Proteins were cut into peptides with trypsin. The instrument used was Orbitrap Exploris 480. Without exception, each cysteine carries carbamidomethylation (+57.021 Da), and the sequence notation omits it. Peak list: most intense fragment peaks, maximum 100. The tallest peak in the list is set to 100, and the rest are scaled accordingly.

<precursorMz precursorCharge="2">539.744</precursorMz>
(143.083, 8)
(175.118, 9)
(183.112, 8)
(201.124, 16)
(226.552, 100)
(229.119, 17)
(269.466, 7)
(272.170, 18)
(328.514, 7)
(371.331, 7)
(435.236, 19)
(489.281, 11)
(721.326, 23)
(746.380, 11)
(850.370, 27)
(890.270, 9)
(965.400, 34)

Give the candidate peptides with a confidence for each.
1. IDEGNDYPR (confidence 0.99)

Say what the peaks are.
y1	175.118
a2	201.124
b2	229.119
y2	272.170
y3	435.236
y6	721.326
y7	850.370
y8	965.400

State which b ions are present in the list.
b2.

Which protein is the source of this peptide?
GLUG domain-containing protein (SAMN02745226_00307, A0A1M7RXU6), residues 729 to 737.

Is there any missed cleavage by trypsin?
Count: 0.

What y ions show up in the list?
y1, y2, y3, y6, y7 and y8.